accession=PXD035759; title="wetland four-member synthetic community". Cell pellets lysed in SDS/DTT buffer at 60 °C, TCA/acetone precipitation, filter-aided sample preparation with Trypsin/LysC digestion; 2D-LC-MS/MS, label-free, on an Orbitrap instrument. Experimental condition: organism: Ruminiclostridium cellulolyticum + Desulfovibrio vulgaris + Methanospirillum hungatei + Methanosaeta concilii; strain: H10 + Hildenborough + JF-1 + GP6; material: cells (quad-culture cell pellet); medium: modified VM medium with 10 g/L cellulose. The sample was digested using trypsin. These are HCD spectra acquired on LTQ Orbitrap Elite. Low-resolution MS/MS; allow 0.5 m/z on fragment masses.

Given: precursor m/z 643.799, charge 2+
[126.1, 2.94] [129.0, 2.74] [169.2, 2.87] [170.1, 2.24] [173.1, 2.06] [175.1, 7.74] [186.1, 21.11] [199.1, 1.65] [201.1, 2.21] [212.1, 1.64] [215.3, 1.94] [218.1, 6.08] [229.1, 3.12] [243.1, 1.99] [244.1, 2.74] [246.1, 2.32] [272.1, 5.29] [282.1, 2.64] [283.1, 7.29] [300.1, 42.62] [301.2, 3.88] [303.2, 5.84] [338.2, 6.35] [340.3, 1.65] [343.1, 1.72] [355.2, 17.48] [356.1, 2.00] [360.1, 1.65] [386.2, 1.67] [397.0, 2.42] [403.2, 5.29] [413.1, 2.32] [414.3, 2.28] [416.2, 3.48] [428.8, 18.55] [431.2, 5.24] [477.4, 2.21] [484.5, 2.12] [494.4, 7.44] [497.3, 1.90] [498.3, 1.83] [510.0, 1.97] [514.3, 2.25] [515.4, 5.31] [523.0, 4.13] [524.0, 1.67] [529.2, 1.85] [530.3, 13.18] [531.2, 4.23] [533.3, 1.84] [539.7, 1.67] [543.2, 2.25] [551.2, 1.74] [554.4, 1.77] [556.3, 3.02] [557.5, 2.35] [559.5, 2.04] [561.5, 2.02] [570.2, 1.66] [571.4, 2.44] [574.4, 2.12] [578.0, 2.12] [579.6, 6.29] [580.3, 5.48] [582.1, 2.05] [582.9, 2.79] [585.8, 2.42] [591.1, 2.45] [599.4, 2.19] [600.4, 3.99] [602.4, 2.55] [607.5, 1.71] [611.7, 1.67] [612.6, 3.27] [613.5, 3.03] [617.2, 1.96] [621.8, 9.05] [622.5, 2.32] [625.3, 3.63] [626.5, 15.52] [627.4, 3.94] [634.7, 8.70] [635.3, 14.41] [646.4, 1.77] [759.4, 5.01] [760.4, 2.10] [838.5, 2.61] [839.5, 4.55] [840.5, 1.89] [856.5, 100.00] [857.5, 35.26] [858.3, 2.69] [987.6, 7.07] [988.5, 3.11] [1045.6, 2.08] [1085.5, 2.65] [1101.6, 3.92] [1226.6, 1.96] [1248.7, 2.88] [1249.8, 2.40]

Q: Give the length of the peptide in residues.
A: Peptide length = 11 residues.

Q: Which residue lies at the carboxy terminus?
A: Arginine, written R.

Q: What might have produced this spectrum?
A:
1) ANNMPNDNIQR [confident, 99%]

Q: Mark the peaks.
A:
b2-NH3 169.2
y1 175.1
b2 186.1
a3 272.1
b3-H2O 282.1
b3-NH3 283.1
b3 300.1
y2 303.2
a4 403.2
b4-H2O 413.1
y3 416.2
y7^2+ 428.8
b4 431.2
y4 530.3
y4 isotope 531.2
b6-NH3 625.3
p-H2O^2+ 634.7
y6 759.4
y6 isotope 760.4
y7-H2O 838.5
y7-NH3 839.5
y7-NH3 isotope 840.5
y7 856.5
y7 isotope 857.5
y8 987.6
y8 isotope 988.5

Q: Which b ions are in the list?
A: b2, b3 and b4.

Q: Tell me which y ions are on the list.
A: y1, y2, y3, y4, y6, y7 and y8.

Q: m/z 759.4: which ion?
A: At m/z 759.4 the ion is y6, which denotes the last 6 residues (NDNIQR), charge 1+.